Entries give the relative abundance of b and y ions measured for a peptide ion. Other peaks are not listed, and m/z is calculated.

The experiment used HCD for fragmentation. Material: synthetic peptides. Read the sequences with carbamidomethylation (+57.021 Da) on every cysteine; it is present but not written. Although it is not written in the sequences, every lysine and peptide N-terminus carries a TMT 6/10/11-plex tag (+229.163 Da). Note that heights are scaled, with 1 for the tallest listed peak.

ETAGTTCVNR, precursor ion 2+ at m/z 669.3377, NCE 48
(175.119 : 1.00) <y1>
(359.213 : 0.53) <b1>
(588.319 : 0.44) <b4>
(689.367 : 0.36) <b5>
(531.298 : 0.28) <b3>
(878.415 : 0.19) <y8>
(979.463 : 0.19) <y9>
(790.414 : 0.18) <b6>
(460.260 : 0.17) <b2>
(807.378 : 0.17) <y7>
(649.309 : 0.16) <y5>
(548.261 : 0.15) <y4>
(289.162 : 0.10) <y2>

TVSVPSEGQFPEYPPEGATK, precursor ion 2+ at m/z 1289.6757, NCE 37
(928.530 : 1.00) <y7>
(517.318 : 0.84) <b3>
(616.387 : 0.54) <b4>
(929.514 : 0.30) <b7>
(430.286 : 0.22) <b2>
(605.382 : 0.22) <y4>
(331.218 : 0.21) <b1>
(831.477 : 0.19) <y6>
(1317.689 : 0.16) <y10>
(376.276 : 0.15) <y1>
(477.323 : 0.15) <y2>
(1091.593 : 0.12) <y8>
(1114.594 : 0.12) <b9>
(1261.663 : 0.08) <b10>
(548.361 : 0.06) <y3>
(734.425 : 0.04) <y5>
(800.472 : 0.03) <b6>
(1464.757 : 0.03) <y11>
(986.536 : 0.02) <b8>
(1487.758 : 0.02) <b12>
(1650.821 : 0.02) <b13>
(713.440 : 0.01) <b5>
(1220.636 : 0.01) <y9>

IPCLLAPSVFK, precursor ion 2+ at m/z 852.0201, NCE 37
(806.497 : 1.00) <y5>
(343.254 : 0.85) <b1>
(1360.786 : 0.42) <y10>
(877.534 : 0.34) <y6>
(523.344 : 0.22) <y2>
(376.276 : 0.21) <y1>
(897.543 : 0.17) <b6>
(826.506 : 0.16) <b5>
(713.422 : 0.13) <b4>
(990.619 : 0.13) <y7>
(622.413 : 0.08) <y3>
(600.338 : 0.07) <b3>
(1103.703 : 0.06) <y8>
(709.445 : 0.05) <y4>
(1263.733 : 0.03) <y9>
(440.307 : 0.02) <b2>
(680.897 : 0.02) <y10²⁺>
(1081.628 : 0.02) <b8>
(1180.696 : 0.02) <b9>
(403.752 : 0.01) <y5²⁺>
(1327.765 : 0.01) <b10>

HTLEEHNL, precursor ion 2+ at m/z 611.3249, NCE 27
(545.778 : 1.00) <b7²⁺>
(488.756 : 0.75) <b6²⁺>
(839.446 : 0.35) <b5>
(383.204 : 0.17) <y3>
(710.403 : 0.15) <b4>
(246.145 : 0.13) <y2>
(976.505 : 0.12) <b6>
(512.246 : 0.08) <y4>
(581.361 : 0.05) <b3>
(367.229 : 0.04) <b1>
(468.277 : 0.04) <b2>
(855.421 : 0.03) <y7>

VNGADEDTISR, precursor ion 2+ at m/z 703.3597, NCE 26
(476.283 : 1.00) <y4>
(930.437 : 0.81) <b7>
(686.367 : 0.58) <b5>
(720.352 : 0.57) <y6>
(1077.481 : 0.30) <y10>
(329.239 : 0.29) <b1>
(175.119 : 0.19) <y1>
(591.310 : 0.14) <y5>
(815.410 : 0.13) <b6>
(1031.484 : 0.13) <b8>
(1144.568 : 0.11) <b9>
(1231.600 : 0.11) <b10>
(443.282 : 0.10) <b2>
(963.438 : 0.08) <y9>
(571.340 : 0.05) <b4>
(835.379 : 0.05) <y7>
(262.151 : 0.04) <y2>
(375.235 : 0.03) <y3>
(500.303 : 0.02) <b3>
(906.416 : 0.02) <y8>

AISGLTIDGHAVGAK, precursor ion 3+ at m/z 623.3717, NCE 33
(504.334 : 1.00) <y3>
(603.403 : 0.95) <y4>
(597.838 : 0.75) <b10²⁺>
(674.440 : 0.74) <y5>
(633.356 : 0.60) <b11²⁺>
(1057.609 : 0.59) <b9>
(772.477 : 0.35) <b6>
(376.276 : 0.31) <y1>
(1000.588 : 0.29) <b8>
(671.429 : 0.25) <b5>
(406.253 : 0.17) <y6²⁺>
(447.313 : 0.17) <y2>
(682.890 : 0.16) <b12²⁺>
(434.764 : 0.10) <y7²⁺>
(558.345 : 0.10) <b4>
(414.291 : 0.09) <b2>
(711.401 : 0.09) <b13²⁺>
(885.561 : 0.08) <b7>
(983.547 : 0.08) <y8>
(301.207 : 0.07) <b1>
(492.277 : 0.07) <y8²⁺>
(501.323 : 0.06) <b3>
(868.520 : 0.06) <y7>
(599.343 : 0.03) <y10²⁺>
(746.920 : 0.03) <b14²⁺>
(811.499 : 0.03) <y6>

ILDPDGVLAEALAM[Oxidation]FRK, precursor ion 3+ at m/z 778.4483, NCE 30
(571.365 : 1.00) <b3>
(881.990 : 0.89) <y14²⁺>
(775.950 : 0.28) <y12²⁺>
(343.254 : 0.22) <b1>
(939.535 : 0.22) <b7>
(783.445 : 0.17) <b5>
(996.045 : 0.17) <y16²⁺>
(456.338 : 0.11) <b2>
(541.323 : 0.11) <y7²⁺>
(376.276 : 0.06) <y1>
(840.466 : 0.06) <b6>
(1052.619 : 0.06) <b8>

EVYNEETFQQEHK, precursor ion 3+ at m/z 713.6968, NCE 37
(376.276 : 1.00) <y1>
(513.335 : 0.74) <y2>
(993.473 : 0.71) <b6>
(735.387 : 0.68) <b4>
(864.430 : 0.67) <b5>
(458.281 : 0.45) <b2>
(621.345 : 0.45) <b3>
(642.377 : 0.45) <y3>
(1094.520 : 0.43) <b7>
(359.213 : 0.32) <b1>
(770.436 : 0.30) <y4>
(257.171 : 0.29) <y2²⁺>
(898.494 : 0.12) <y5>
(1045.563 : 0.12) <y6>
(1241.589 : 0.11) <b8>
(1369.647 : 0.10) <b9>
(1146.610 : 0.08) <y7>
(523.285 : 0.07) <y6²⁺>
(573.809 : 0.06) <y7²⁺>

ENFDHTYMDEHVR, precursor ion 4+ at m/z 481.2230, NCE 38
(735.351 : 1.00) <b4>
(175.119 : 0.87) <y1>
(274.187 : 0.82) <y2>
(473.256 : 0.70) <b2>
(206.127 : 0.63) <y3²⁺>
(411.246 : 0.56) <y3>
(436.709 : 0.51) <b5²⁺>
(540.289 : 0.48) <y4>
(487.232 : 0.42) <b6²⁺>
(655.316 : 0.42) <y5>
(786.356 : 0.42) <y6>
(359.213 : 0.24) <b1>
(219.110 : 0.16) <y5³⁺>
(270.648 : 0.16) <y4²⁺>
(620.324 : 0.16) <b3>
(568.764 : 0.12) <b7²⁺>
(949.420 : 0.11) <y7>
(1050.467 : 0.11) <y8>
(691.798 : 0.10) <b9²⁺>

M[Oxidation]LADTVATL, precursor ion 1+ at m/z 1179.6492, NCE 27
(876.470 : 1.00) <b6>
(947.507 : 0.87) <b7>
(1048.555 : 0.69) <b8>
(676.354 : 0.64) <b4>
(777.401 : 0.50) <b5>
(561.327 : 0.29) <b3>
(377.206 : 0.23) <b1>
(490.290 : 0.22) <b2>

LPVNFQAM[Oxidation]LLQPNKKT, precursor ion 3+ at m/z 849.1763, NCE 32
(343.254 : 1.00) <b1>
(1045.677 : 0.64) <y5>
(523.342 : 0.53) <y5²⁺>
(1102.137 : 0.30) <y15²⁺>
(587.371 : 0.21) <y6²⁺>
(653.418 : 0.17) <b4>
(809.492 : 0.17) <y10²⁺>
(800.487 : 0.15) <b5>
(1173.736 : 0.15) <y6>
(928.545 : 0.13) <b6>
(539.375 : 0.11) <b3>
(643.913 : 0.11) <y7²⁺>
(999.582 : 0.11) <b7>
(700.456 : 0.09) <y8²⁺>
(1286.820 : 0.09) <y7>
(1146.618 : 0.08) <b8>
(477.323 : 0.06) <y2>
(773.973 : 0.06) <y9²⁺>
(873.521 : 0.04) <y11²⁺>
(947.055 : 0.04) <y12²⁺>
(1004.077 : 0.04) <y13²⁺>
(1259.702 : 0.04) <b9>
(1372.786 : 0.04) <b10>
(1399.904 : 0.04) <y8>
(417.794 : 0.02) <y3²⁺>
(440.307 : 0.02) <b2>
(834.581 : 0.02) <y3>
(948.624 : 0.02) <y4>
(1500.845 : 0.02) <b11>

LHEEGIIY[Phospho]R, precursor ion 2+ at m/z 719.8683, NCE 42
(343.254 : 1.00) <b1>
(175.119 : 0.93) <y1>
(398.214 : 0.87) <b5²⁺>
(701.338 : 0.61) <y5>
(795.420 : 0.55) <b5>
(480.313 : 0.51) <b2>
(609.356 : 0.28) <b3>
(418.149 : 0.25) <y2>
(908.504 : 0.23) <b6>
(1096.482 : 0.23) <y8>
(830.381 : 0.22) <y6>
(738.398 : 0.21) <b4>
(369.703 : 0.20) <b4²⁺>
(531.233 : 0.17) <y3>
(959.423 : 0.14) <y7>
(548.745 : 0.12) <y8²⁺>
(454.756 : 0.10) <b6²⁺>
(644.317 : 0.09) <y4>
(1021.588 : 0.06) <b7>